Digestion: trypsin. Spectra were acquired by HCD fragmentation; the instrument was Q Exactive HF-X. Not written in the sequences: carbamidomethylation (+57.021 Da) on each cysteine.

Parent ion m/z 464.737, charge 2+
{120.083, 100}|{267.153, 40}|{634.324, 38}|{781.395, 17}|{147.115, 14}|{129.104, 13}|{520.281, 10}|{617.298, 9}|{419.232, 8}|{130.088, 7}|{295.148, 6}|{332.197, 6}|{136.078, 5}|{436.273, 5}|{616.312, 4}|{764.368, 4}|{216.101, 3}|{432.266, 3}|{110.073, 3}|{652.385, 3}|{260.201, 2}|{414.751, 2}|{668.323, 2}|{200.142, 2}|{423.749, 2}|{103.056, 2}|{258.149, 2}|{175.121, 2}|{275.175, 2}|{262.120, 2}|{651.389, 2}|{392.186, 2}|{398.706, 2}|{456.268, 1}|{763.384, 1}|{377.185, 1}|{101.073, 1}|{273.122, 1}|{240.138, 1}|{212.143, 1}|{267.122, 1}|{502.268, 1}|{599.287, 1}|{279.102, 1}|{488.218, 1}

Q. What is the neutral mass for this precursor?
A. Taking the proton mass 1.00728 off the m/z and then multiplying by 2 gives 927.459 Da.

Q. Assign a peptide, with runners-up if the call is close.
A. FFNTSGQK, probability 99%

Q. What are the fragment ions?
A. 101.07 immonium Q; 120.08 immonium F; 129.10 y1-H2O+; 130.09 y1-NH3+; 147.12 y1+; 216.10 int(NT); 258.15 y2-NH3+; 262.12 int(FN); 267.15 a2+; 273.12 int(SGQ); 275.18 y2+; 295.15 b2+; 332.20 y3+; 419.23 y4+; 502.27 y5-H2O+; 520.28 y5+; 616.31 y6-H2O+; 617.30 y6-NH3+; 634.32 y6+; 763.38 y7-H2O+; 764.37 y7-NH3+; 781.40 y7+

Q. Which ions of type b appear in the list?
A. b2.

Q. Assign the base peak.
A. Peak m/z 120.083 -> immonium F: the immonium ion of phenylalanine.

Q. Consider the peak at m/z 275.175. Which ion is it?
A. At m/z 275.175 the ion is y2+, which denotes the last 2 residues (QK), charge 1+.

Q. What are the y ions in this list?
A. y1, y2, y3, y4, y5, y6 and y7.